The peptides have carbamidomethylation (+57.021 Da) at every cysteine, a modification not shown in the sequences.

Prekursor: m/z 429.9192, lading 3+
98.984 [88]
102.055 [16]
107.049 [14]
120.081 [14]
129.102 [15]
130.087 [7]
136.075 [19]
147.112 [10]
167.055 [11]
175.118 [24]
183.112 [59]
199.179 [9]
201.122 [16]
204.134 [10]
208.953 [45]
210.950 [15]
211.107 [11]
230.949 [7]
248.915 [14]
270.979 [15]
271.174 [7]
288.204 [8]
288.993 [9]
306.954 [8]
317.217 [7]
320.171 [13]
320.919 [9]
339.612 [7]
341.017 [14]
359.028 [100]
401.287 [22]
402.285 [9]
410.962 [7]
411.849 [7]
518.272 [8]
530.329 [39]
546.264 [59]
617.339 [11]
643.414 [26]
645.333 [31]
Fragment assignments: imm(E) = 102.055 | imm(Y) = 136.075 | y1 = 175.118 | y2-17 = 271.174 | y2 = 288.204 | b2 = 320.171 | y3 = 401.287 | a4 = 518.272 | y4 = 530.329 | b4 = 546.264 | a5 = 617.339 | y5 = 643.414 | b5 = 645.333
Best candidate: RYPEVLEIIR
ID confidence: secure, 99%
Formula: C59H98N16O16; Monoisotopic mass: 1286.7347 Da; Mass error: +0.9 ppm; Matched intensity: 35%; Protein: DJ-1/PfpI domain-containing protein (BATR1942_13410, A0ABM5M0R4); Position in protein: 84-93; Protein's organism: Bacillus atrophaeus; Precursor neutral mass: 1286.736 Da

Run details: Species: Bacillus atrophaeus ATCC 9372. Sample details: strain: ATCC 9372; material: spores; extract: SDS-PAGE single band, trypsin digest. The digesting enzyme was trypsin. Run on Q Exactive HF.